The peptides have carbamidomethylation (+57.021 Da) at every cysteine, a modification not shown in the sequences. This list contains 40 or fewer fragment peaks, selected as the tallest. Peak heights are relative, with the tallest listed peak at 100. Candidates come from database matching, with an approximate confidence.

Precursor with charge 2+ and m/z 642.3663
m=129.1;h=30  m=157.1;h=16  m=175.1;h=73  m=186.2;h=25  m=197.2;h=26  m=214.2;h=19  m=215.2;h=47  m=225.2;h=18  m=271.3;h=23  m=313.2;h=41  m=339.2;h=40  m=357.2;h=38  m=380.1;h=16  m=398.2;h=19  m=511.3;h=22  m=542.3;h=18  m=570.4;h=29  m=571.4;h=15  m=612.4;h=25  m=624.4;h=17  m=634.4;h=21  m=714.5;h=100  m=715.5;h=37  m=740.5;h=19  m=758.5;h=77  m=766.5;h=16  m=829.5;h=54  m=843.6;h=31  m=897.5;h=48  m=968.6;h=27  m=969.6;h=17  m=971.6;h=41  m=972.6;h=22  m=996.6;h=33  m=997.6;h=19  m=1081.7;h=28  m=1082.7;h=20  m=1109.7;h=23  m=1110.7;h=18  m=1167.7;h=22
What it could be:
- VGRQEPVMVLR (confidence 99%)
Theoretical neutral mass: 1282.7180 Da
Error: +0.1 ppm
Share of listed intensity explained: 55%
Bonds covered: 8 of 10
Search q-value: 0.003
Stretches of unproven order: V1-G2, P6-V7
Matched peaks: 175.1: y_1 +R | 714.5: y_6 | 843.6: y_7 +E | 971.6: y_8 +Q | 157.1: b_2 +VG | 313.2: b_3 +R | 570.4: b_5 +QE | 766.5: b_7 +PV | 897.5: b_8 +M | 996.6: b_9 +V | 1109.7: b_10 +L | 271.3: y_2-NH3 | 1167.7: y_10-NH3 | 129.1: a_2 | 542.3: a_5 | 968.6: a_9 | 1081.7: a_10 | 715.5: y_6 13C | 972.6: y_8 13C | 997.6: b_9 13C

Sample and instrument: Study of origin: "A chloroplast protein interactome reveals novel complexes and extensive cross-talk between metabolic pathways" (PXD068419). Sample source (organism): Chlamydomonas reinhardtii. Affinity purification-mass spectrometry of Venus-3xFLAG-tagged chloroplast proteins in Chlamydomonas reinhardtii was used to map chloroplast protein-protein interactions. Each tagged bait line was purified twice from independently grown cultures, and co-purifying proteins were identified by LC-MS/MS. The sample: material: cells; genotype: expressing Venus-3xFLAG-tagged chloroplast protein; treatment: anti-FLAG affinity purification; medium: TP medium, air bubbling, 150 umol photons m-2 s-1 light; extract: FLAG pull-down eluate, in-gel tryptic digest. For digestion, trypsin was used. The mass spectrometer was Orbitrap Fusion Lumos. The fragment scans are low resolution (about ±0.5 m/z).